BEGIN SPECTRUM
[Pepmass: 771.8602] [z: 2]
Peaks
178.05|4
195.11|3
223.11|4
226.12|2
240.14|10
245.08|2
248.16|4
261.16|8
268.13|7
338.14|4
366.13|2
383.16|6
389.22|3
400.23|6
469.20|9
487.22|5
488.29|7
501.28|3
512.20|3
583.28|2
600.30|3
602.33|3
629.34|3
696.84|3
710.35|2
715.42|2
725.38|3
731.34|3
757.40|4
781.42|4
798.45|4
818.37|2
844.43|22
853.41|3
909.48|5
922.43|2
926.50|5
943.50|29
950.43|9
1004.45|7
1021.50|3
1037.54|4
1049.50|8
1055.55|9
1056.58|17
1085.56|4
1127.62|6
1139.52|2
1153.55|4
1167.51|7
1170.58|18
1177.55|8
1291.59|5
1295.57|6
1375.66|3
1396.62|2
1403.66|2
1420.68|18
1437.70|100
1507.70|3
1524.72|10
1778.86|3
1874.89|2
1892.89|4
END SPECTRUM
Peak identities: 248.16 = y(2) | 731.34 = b(6) | 818.37 = b(7) | 1004.45 = b(8) | 1167.51 = b(9) | 1295.57 = b(10) | 1396.62 = b(11) | 1139.52 = a(9)
Assignment: (cam)-SRTEAESWYQTK (outside chance, 20%); else SRTE(cam)AESWYQTK (outside chance, 5%); else SRTEAE(cam)SWYQTK (outside chance, 5%)
Precursor neutral mass: 1541.706 Da

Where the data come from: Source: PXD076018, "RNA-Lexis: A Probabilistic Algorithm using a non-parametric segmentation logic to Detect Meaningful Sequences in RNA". Species sampled: Homo sapiens. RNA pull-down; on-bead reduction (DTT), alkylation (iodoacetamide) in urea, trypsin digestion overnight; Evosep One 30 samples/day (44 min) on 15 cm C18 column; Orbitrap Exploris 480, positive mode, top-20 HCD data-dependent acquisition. The protein sample was treated with trypsin for digestion. The mass spectrometer used for acquisition was Orbitrap Exploris 480. Peaks come from MaxQuant's processed lists, in which most multiply charged fragments are given as 1+.